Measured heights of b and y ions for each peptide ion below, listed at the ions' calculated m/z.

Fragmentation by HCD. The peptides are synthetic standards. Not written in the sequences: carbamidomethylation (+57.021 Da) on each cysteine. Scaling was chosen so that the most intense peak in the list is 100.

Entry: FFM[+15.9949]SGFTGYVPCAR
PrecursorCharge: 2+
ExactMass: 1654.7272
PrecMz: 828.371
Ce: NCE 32
175.119  25 (y1+); 295.144  7 (b2+); 406.187  5 (y3+); 442.180  8 (b3+); 503.239  100 (y4+); 602.308  20 (y5+); 765.371  7 (y6+); 822.393  40 (y7+);
923.440  44 (y8+); 1070.509  16 (y9+); 1127.530  16 (y10+); 1214.562  19 (y11+)
END

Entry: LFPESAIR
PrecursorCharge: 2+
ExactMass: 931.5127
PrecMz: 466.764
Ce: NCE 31
175.119  7 (y1+); 261.160  7 (b2+); 288.203  1 (y2+); 336.687  74 (y6++); 359.240  2 (y3+); 410.222  3 (y7++); 446.272  37 (y4+); 575.315  31 (y5+);
672.367  100 (y6+); 819.436  2 (y7+)
END

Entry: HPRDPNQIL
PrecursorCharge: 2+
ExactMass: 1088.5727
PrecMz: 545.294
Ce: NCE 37
132.102  8 (y1+); 235.119  13 (b2+); 245.186  8 (y2+); 253.627  6 (b4++); 302.154  1 (b5++); 359.175  31 (b6++); 391.220  2 (b3+); 423.204  100 (b7++);
479.746  7 (b8++); 506.247  29 (b4+); 584.340  1 (y5+); 603.300  2 (b5+); 717.343  57 (b6+); 845.401  67 (b7+); 855.468  6 (y7+); 952.521  74 (y8+);
958.485  4 (b8+)
END

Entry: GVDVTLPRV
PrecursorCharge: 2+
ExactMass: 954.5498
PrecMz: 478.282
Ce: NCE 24
118.086  2 (y1+); 157.097  21 (b2+); 272.124  43 (b3+); 274.187  1 (y2+); 293.190  1 (y5++); 342.724  1 (y6++); 371.193  10 (b4+); 371.240  25 (y3+);
400.237  2 (y7++); 419.743  1 (b8++); 449.771  1 (y8++); 472.240  6 (b5+); 484.324  24 (y4+); 585.372  100 (y5+); 682.377  1 (b7+); 684.440  20 (y6+);
799.467  65 (y7+); 838.478  1 (b8+)
END

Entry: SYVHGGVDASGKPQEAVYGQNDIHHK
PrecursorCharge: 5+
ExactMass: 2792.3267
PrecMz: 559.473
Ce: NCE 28
147.113  19 (y1+); 251.103  24 (b2+); 267.661  4 (y4++); 284.172  17 (y2+); 301.140  2 (b6++); 350.674  7 (b7++); 371.181  4 (y9+++); 382.196  7 (y6++);
408.188  30 (b8++); 421.231  11 (y3+); 443.706  8 (b9++); 446.225  8 (y7++); 474.736  35 (y8++); 487.222  14 (b10++); 487.230  14 (b4+); 544.251  6 (b5+);
545.934  20 (y14+++); 556.268  86 (y9++); 588.632  4 (y15+++); 601.273  33 (b6+); 605.802  18 (y10++); 607.639  31 (y16+++); 628.307  12 (b13++); 636.650  100 (y17+++);
641.320  24 (y11++); 649.342  10 (y5+); 660.329  48 (y18+++); 692.336  8 (b14++); 698.672  35 (y19+++); 700.341  31 (b7+); 705.842  4 (y12++); 756.857  5 (b15++);
763.385  16 (y6+); 769.709  8 (y22+++); 792.376  12 (b16++); 815.368  38 (b8+); 818.397  56 (y14++); 841.910  5 (b17++); 886.405  7 (b9+); 891.443  8 (y7+);
948.465  20 (y8+); 1111.528  10 (y9+); 1210.596  3 (y10+)
END

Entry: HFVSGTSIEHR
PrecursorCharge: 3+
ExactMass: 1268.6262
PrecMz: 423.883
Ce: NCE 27
156.593  8 (y2++); 175.119  24 (y1+); 221.114  5 (y3++); 277.656  17 (y4++); 285.135  34 (b2+); 312.178  58 (y2+); 315.156  1 (b6++); 321.172  21 (y5++);
371.696  5 (y6++); 384.203  15 (b3+); 400.206  3 (y7++); 441.220  100 (y3+); 443.723  8 (y8++); 471.235  7 (b4+); 493.257  7 (y9++); 528.257  23 (b5+);
548.265  1 (b10++); 554.305  42 (y4+); 566.791  7 (y10++); 629.304  15 (b6+); 641.337  48 (y5+); 716.336  25 (b7+); 742.384  4 (y6+); 799.406  7 (y7+);
829.420  2 (b8+); 886.438  14 (y8+); 958.463  1 (b9+)
END

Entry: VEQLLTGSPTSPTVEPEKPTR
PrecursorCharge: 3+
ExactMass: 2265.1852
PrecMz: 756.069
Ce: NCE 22
175.119  1 (y1+); 229.118  8 (b2+); 357.177  30 (b3+); 364.208  2 (y6++); 373.219  2 (y3+); 428.730  1 (y7++); 470.261  24 (b4+); 478.264  1 (y8++);
501.314  1 (y4+); 577.314  3 (y10++); 583.345  23 (b5+); 620.830  2 (y11++); 671.354  2 (y12++); 684.393  13 (b6+); 719.880  39 (y13++); 727.410  5 (y6+);
741.414  2 (b7+); 763.396  22 (y14++); 791.907  78 (y15++); 828.446  5 (b8+); 842.431  100 (y16++); 856.452  3 (y7+); 898.973  44 (y17++); 955.515  17 (y18++);
955.521  17 (y8+); 1019.544  8 (y19++); 1153.621  4 (y10+)
END

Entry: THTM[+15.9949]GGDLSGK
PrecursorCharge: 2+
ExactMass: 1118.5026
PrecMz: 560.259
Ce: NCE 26
204.134  12 (y2+); 239.114  100 (b2+); 291.166  12 (y3+); 340.162  10 (b3+); 404.250  23 (y4+); 509.735  32 (y10++); 633.320  17 (y7+); 716.267  13 (b7+);
780.356  20 (y8+); 881.403  77 (y9+)
END

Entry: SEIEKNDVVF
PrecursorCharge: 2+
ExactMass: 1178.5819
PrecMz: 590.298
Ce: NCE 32
166.086  100 (y1+); 217.082  48 (b2+); 265.155  34 (y2+); 330.166  13 (b3+); 408.690  14 (b7++); 458.225  5 (b8++); 459.209  11 (b4+); 587.304  7 (b5+);
701.346  5 (b6+); 816.373  82 (b7+); 850.430  7 (y7+); 915.442  77 (b8+); 963.515  7 (y8+); 1014.510  13 (b9+)
END

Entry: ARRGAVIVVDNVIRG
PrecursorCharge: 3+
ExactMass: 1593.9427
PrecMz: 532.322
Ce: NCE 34
192.627  5 (b3++); 232.140  7 (y2+); 256.656  7 (b5++); 306.190  21 (b6++); 345.224  13 (y3+); 362.732  46 (b7++); 412.267  40 (b8++); 444.293  6 (y4+);
461.801  22 (b9++); 519.314  100 (b10++); 558.336  66 (y5+); 576.336  53 (b11++); 611.374  5 (b6+); 625.870  29 (b12++); 673.363  77 (y6+); 684.410  6 (y13++);
724.458  9 (b7+); 772.431  63 (y7+); 823.526  5 (b8+); 871.500  38 (y8+); 984.584  8 (y9+)
END